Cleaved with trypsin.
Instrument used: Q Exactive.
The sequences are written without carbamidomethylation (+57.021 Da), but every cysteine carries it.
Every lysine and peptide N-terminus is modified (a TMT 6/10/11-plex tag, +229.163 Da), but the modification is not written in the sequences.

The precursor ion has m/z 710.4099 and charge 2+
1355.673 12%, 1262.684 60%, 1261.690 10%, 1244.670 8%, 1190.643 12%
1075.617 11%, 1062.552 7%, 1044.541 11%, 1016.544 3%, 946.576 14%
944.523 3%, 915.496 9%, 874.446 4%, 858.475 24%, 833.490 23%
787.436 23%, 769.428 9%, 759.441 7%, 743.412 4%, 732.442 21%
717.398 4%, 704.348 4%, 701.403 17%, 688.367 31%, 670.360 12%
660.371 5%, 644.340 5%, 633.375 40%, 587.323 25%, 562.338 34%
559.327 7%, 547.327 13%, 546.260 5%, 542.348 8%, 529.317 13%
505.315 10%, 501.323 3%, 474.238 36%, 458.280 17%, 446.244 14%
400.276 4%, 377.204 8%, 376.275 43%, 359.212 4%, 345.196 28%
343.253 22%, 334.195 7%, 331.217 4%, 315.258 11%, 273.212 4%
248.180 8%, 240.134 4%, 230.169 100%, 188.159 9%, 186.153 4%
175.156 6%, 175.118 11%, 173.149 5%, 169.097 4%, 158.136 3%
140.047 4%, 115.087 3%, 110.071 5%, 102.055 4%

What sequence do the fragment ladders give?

The uncharged mass of the precursor at m/z 710.4099 (2+) is 1418.805 Da.

y ladder (C-terminus first), start = water + proton (19.018):
y1 376.275: +357.257 = K(+229.16)
y2 505.315: +129.040 = E
y3 562.338: +57.023 = G
y4 633.375: +71.037 = A
y5 732.442: +99.067 = V
y6 833.490: +101.048 = T
y7 946.576: +113.086 = L/I
y8 1075.617: +129.041 = E
The last y ion falls 344.20 short of MH+, which corresponds to D with the terminal +229.16

b ladder from the N-terminus, baseline proton = 1.007:
b1 345.196: +344.189 = D with the terminal +229.16
b2 474.238: +129.042 = E
b3 587.323: +113.085 = L/I
b4 688.367: +101.044 = T
b5 787.436: +99.069 = V
b6 858.475: +71.039 = A
b7 915.496: +57.021 = G
b8 1044.541: +129.045 = E
From the final b ion to the full peptide (MH+, water subtracted): 357.26 = K(+229.16)

DELTVAGEK, calculated mass 1418.802 Da, is the peptide that was matched. The steps do not tell L from I, so the letters chosen there are not shown by the ladders.

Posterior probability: 99%
Fragment annotation:
m/z 102.055: Imm-E
m/z 230.169: tag ion
m/z 345.196: b_1
m/z 376.275: y_1
m/z 446.244: a_2
m/z 474.238: b_2
m/z 505.315: y_2
m/z 559.327: a_3
m/z 562.338: y_3
m/z 587.323: b_3
m/z 633.375: y_4
m/z 660.371: a_4
m/z 670.360: b_4-18
m/z 688.367: b_4
m/z 701.403: p-18^2
m/z 732.442: y_5
m/z 759.441: a_5
m/z 769.428: b_5-18
m/z 787.436: b_5
m/z 833.490: y_6
m/z 858.475: b_6
m/z 915.496: b_7
m/z 946.576: y_7
m/z 1016.544: a_8
m/z 1044.541: b_8
m/z 1075.617: y_8